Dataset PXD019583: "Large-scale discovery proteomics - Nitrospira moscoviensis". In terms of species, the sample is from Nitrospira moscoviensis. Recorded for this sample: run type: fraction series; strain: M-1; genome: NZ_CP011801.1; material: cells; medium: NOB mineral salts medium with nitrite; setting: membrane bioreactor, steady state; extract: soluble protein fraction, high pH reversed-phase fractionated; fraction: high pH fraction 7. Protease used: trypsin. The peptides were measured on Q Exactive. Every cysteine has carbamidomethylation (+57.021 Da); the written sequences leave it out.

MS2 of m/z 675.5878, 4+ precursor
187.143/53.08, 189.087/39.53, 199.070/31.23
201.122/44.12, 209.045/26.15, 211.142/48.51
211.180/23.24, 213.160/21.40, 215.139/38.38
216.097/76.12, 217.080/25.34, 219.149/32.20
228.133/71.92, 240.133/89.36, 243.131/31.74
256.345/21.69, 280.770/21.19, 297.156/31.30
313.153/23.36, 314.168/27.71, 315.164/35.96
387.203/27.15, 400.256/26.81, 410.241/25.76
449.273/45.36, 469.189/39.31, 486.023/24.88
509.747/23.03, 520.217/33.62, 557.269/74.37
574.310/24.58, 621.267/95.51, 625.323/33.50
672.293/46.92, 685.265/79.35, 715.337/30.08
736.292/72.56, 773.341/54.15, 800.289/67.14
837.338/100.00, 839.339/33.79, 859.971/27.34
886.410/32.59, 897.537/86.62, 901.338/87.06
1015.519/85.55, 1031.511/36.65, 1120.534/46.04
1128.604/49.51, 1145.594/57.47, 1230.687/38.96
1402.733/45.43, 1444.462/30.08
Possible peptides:
#1 GIGSLFVTNDREIIGILTDTDM[Oxidation]M[Oxidation]R: 0.90
Mods: oxidation on M22 and oxidation on M23
Elemental formula: C114H191N31O40S2
Calculated mass: 2698.3306 Da
Explained intensity: 35%
Cleavages seen: 7 of 23
Protein's organism: Nitrospira moscoviensis
Neutral mass: 2698.322 Da
Residues whose order the peaks leave open: G1-G3, L5-I13, I14-L17, T20-D21, M22-R24
Fragment matches:
187.143/53.08 <?>, 189.087/39.53 <?>, 199.070/31.23 <?>
201.122/44.12 <?>, 209.045/26.15 <?>, 211.142/48.51 <?>
211.180/23.24 <?>, 213.160/21.40 <?>, 215.139/38.38 <?>
216.097/76.12 <?>, 217.080/25.34 <?>, 219.149/32.20 <?>
228.133/71.92 <b3+>, 240.133/89.36 <?>, 243.131/31.74 <?>
256.345/21.69 <?>, 280.770/21.19 <?>, 297.156/31.30 <b4-H2O+>
313.153/23.36 <?>, 314.168/27.71 <?>, 315.164/35.96 <b4+>
387.203/27.15 <?>, 400.256/26.81 <?>, 410.241/25.76 <b5-H2O+>
449.273/45.36 <?>, 469.189/39.31 <y3+>, 486.023/24.88 <?>
509.747/23.03 <?>, 520.217/33.62 <y4-CH4SO+>, 557.269/74.37 <?>
574.310/24.58 <?>, 621.267/95.51 <y5-CH4SO+>, 625.323/33.50 <?>
672.293/46.92 <?>, 685.265/79.35 <y5+>, 715.337/30.08 <?>
736.292/72.56 <y6-CH4SO+>, 773.341/54.15 <?>, 800.289/67.14 <y6+>
837.338/100.00 <y7-CH4SO+>, 839.339/33.79 <?>, 859.971/27.34 <?>
886.410/32.59 <?>, 897.537/86.62 <?>, 901.338/87.06 <y7+>
1015.519/85.55 <?>, 1031.511/36.65 <?>, 1120.534/46.04 <y10-CH4SO+>
1128.604/49.51 <?>, 1145.594/57.47 <?>, 1230.687/38.96 <?>
1402.733/45.43 <b13+>, 1444.462/30.08 <?>